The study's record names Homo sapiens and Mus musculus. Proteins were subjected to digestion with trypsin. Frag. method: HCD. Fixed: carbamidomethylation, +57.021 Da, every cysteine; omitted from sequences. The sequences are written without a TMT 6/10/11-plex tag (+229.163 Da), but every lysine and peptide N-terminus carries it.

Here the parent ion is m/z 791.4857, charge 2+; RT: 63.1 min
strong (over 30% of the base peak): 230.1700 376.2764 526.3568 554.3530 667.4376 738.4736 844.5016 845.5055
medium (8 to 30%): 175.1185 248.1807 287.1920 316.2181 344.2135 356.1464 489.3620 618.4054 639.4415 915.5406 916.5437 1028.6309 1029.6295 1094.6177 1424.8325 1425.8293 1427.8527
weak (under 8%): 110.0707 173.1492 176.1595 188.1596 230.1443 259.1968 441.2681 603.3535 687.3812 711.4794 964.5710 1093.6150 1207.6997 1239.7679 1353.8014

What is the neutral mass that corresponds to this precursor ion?
1580.957 Da, the result of (m/z minus 1.00728) times 2.

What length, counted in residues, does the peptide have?
It contains 11 residues.

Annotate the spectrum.
* 376.28 = y1
* 489.36 = y2
* 618.41 = y3
* 844.50 = y5
* 915.54 = y6
* 1028.63 = y7
* 287.19 = b1
* 344.21 = b2
* 441.27 = b3
* 554.35 = b4
* 667.44 = b5
* 738.47 = b6
* 964.57 = b8
* 1093.62 = b9
* 259.20 = a1
* 316.22 = a2
* 526.36 = a4
* 639.44 = a5
* 356.15 = internal PEE
* 230.17 = tag ion
* 845.51 = y5 M+1
* 916.54 = y6 M+1

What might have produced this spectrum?
GGPILAPEEIK
Estimated confidence: 0.99